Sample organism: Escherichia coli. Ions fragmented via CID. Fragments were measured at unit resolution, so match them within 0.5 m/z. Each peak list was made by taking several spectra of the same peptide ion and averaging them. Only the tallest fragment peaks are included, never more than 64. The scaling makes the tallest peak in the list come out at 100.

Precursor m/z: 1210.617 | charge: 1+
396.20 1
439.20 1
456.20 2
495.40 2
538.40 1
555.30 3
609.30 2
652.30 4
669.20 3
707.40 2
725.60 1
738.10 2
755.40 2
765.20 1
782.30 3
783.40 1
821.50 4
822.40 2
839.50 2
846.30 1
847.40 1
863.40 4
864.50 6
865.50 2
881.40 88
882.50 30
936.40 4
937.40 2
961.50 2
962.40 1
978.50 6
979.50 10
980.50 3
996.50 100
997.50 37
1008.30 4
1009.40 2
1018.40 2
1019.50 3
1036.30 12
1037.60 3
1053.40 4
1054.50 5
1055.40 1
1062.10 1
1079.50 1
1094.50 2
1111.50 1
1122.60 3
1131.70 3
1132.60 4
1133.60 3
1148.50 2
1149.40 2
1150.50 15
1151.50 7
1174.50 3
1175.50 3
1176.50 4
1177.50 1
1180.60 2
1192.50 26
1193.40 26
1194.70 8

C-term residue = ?
It is arginine (R).

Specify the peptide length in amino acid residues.
Peptide length = 11 residues.

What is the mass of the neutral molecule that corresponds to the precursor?
A neutral mass of 1209.610 Da follows from (m/z − 1.00728) × 1.

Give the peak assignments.
996.50 y9 | 1036.30 b10 | 979.50 y9-NH3 | 1018.40 b10-H2O | 881.40 y8 or b9-H2O | 1192.50 parent-H2O | 980.50 y9-NH3+i | 997.50 y9+i

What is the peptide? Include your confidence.
VDDVLNVSGHR
Confidence: 0.99

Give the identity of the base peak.
It is y9 at m/z 996.50: the last 9 residues (DVLNVSGHR), charge 1+.

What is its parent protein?
Acetyl-coenzyme A synthetase (acs, P27550), residues 516 to 526.

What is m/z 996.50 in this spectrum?
The peak at m/z 996.50 belongs to y9, i.e. the last 9 residues (DVLNVSGHR), charge 1+.

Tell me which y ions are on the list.
y9.